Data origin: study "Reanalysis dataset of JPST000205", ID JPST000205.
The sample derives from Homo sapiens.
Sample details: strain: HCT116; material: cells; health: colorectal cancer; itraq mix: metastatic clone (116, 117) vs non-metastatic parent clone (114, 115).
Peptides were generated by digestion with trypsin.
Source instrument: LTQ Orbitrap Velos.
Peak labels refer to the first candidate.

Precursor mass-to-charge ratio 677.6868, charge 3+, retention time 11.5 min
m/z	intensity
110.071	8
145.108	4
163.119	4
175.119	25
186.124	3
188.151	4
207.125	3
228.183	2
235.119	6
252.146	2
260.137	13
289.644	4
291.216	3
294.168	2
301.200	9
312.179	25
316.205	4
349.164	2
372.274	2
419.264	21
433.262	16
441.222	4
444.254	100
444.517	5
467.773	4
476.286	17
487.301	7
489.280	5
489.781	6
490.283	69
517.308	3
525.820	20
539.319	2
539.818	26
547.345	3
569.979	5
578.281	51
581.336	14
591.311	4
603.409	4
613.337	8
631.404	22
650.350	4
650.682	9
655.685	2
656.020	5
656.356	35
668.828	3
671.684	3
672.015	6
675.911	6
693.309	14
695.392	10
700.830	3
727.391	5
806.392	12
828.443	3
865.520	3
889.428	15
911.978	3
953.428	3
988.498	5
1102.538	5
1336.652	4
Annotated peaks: y1 +R = 175.119, y2 +H = 312.179, y3 +E = 441.222, y4 +H = 578.281, y4++ = 289.644, y5 +D = 693.309, y6 +I = 806.392, y7 +M[+15.9949] = 953.428, y11++ = 700.830, y13+++ +VK[+144.1021] = 591.311, b1 +[+144.1021]-D = 260.137, b3 +VK[+144.1021] = 631.404, b3++ = 316.205, b5 +PH = 865.520, b5++ = 433.262, b6++ +N = 490.283, b7++ +V = 539.818, b8++ +M[+15.9949] = 613.337, b10++ +ID = 727.391, y2-H2O = 294.168, y7-CH4SO = 889.428, y8-CH4SO = 988.498, y9-CH4SO = 1102.538, y11-CH4SO = 1336.652, y11-CH4SO++ = 668.828, a3 = 603.409, precursor-CH4SO+++ = 656.356, precursor-H2O+++ = 671.684, precursor-NH3+++ = 672.015, int PH-CO = 207.125, int PH = 235.119, int PHN = 349.164, int VK[+144.1021] = 372.274, immonium H = 110.071
Best hit: [+144.1021]-DVK[+144.1021]PHNVM[+15.9949]IDHEHR - almost certain, 99%
Modifications: an iTRAQ 4-plex tag on the N-terminus, an iTRAQ 4-plex tag on K3 and oxidation on M8; Molecular formula: C81[13C]6H139N27[15N]2O25S; Monoisotopic mass: 2030.0360 Da; Precursor mass error: +1.3 ppm; Bond coverage: 11 of 13; Residues the ladder does not order: V2-K3, P4-H5